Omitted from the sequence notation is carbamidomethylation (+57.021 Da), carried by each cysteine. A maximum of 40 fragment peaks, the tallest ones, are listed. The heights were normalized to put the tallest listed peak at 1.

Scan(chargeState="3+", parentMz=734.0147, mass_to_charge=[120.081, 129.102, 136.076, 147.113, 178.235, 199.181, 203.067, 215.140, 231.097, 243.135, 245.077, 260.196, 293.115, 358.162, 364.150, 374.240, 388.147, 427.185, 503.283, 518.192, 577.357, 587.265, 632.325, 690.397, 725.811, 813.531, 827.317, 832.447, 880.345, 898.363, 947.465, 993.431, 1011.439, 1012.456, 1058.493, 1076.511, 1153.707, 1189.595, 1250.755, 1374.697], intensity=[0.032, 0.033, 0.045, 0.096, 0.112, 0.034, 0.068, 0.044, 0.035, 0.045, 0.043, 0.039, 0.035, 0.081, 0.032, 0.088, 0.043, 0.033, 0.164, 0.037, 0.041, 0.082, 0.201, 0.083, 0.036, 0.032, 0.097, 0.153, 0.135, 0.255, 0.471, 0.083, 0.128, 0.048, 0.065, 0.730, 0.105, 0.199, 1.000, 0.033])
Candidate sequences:
  SDGQFYEALIEDVTEENLK (99%)
Cleavages seen: 13 of 18; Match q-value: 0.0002; Organism: Trichoplusia ni; Residues the ladder does not order: S1-D2, G3-Q4, F5-E7, V13-T14
Marked peaks:
120.081,immonium F
129.102,y1-H2O
136.076,immonium Y
147.113,y1
203.067,b2
231.097,int TE
243.135,y4-H2O++
245.077,int ED
260.196,y2
293.115,int YE
358.162,int IED
364.150,int YEA
374.240,y3
388.147,b4
503.283,y4
518.192,b5-NH3
632.325,y5
827.317,b7
832.447,y7
880.345,b8-H2O
898.363,b8
947.465,y8
993.431,b9-H2O
1011.439,b9
1058.493,y9-H2O
1076.511,y9
1189.595,y10

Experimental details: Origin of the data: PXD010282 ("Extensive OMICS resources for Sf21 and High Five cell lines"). The study's record names Spodoptera frugiperda and Trichoplusia ni. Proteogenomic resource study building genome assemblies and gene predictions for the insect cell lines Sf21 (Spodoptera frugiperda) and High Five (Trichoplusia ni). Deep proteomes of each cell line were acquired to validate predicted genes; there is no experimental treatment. The sample: strain: High Five; material: cells; extract: tryptic peptides, high pH reversed-phase prefractionated; method: MaxQuant Andromeda peak list, HCD FTMS. The digesting enzyme was trypsin. Charge deconvolution was applied to those fragments whose charge was readable.